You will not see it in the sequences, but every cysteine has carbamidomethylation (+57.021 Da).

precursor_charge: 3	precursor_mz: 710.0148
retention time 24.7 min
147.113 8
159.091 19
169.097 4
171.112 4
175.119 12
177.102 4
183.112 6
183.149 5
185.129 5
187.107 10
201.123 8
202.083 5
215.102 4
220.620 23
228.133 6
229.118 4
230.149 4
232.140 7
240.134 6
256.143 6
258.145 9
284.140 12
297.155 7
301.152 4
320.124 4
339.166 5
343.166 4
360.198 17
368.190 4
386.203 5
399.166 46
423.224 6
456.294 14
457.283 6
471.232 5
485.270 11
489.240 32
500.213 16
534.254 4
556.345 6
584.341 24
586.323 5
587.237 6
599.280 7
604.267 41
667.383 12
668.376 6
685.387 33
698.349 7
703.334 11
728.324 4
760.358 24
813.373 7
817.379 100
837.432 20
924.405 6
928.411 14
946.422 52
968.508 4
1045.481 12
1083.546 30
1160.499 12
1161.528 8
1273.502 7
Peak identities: 175.119 -> y1 +R | 232.140 -> y2 +G | 360.198 -> y3 +Q | 489.240 -> y4 +E | 604.267 -> y5 +D | 703.334 -> y6 +V | 760.358 -> y7 +G | 817.379 -> y8 +G | 946.422 -> y9 +E | 1045.481 -> y10 +V | 258.145 -> b2 +KE | 386.203 -> b3 +Q | 485.270 -> b4 +V | 584.341 -> b5 +V | 685.387 -> b6 +T | 1083.546 -> b9 +PWD | 471.232 -> y4-H2O | 587.237 -> y5-NH3 | 928.411 -> y9-H2O | 813.373 -> y15-H2O 2+ | 240.134 -> b2-H2O | 368.190 -> b3-H2O | 667.383 -> b6-H2O | 230.149 -> a2 | 556.345 -> a5 | 183.112 -> internal VT-H2O | 187.107 -> internal DV-CO | 201.123 -> internal VT | 215.102 -> internal DV | 228.133 -> internal QV | 229.118 -> internal VE | 256.143 -> internal PW-CO | 284.140 -> internal PW | 399.166 -> internal PWD | 500.213 -> internal TPWD | 159.091 -> imm(W)
Possible identities:
1. KEQVVTPWDVEGGVDEQGR	high
Modifications: none; Monoisotopic mass: 2127.0233 Da; Precursor error: -0.3 ppm; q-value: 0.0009; From protein: Tryptophan--tRNA ligase, cytoplasmic (WRS1, Q12109); Order taken from the database: K1-E2, P7-D9

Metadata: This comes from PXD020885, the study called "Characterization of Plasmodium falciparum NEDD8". Sample from Saccharomyces cerevisiae. The enzyme used for digestion was trypsin. For these measurements the instrument was Q Exactive HF and fragmentation was done by HCD.